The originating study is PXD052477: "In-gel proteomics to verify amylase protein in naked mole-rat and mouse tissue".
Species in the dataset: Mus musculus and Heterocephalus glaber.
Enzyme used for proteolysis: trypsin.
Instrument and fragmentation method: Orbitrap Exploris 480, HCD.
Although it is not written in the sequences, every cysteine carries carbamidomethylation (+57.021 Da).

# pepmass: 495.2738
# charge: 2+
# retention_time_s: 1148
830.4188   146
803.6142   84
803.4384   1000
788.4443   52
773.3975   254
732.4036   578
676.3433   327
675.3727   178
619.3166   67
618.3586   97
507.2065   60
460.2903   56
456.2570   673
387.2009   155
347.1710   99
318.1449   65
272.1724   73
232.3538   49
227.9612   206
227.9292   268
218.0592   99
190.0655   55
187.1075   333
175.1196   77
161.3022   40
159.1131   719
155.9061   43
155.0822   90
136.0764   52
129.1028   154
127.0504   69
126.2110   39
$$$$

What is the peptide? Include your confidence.
SVAGGGTVSVR (confidence 99%)

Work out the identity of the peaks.
803.4384 y(9), 159.1131 a(2), 732.4036 y(8), 187.1075 b(2), 675.3727 y(7), 618.3586 y(6), 175.1196 y(1), 460.2903 y(4)

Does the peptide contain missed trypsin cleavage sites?
The peptide contains none.

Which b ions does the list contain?
b2.

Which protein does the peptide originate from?
E3 ubiquitin-protein ligase (GW7_05232, G5C4S4, Heterocephalus glaber), residues 342 to 352; it is shared, with other genes numbering 1.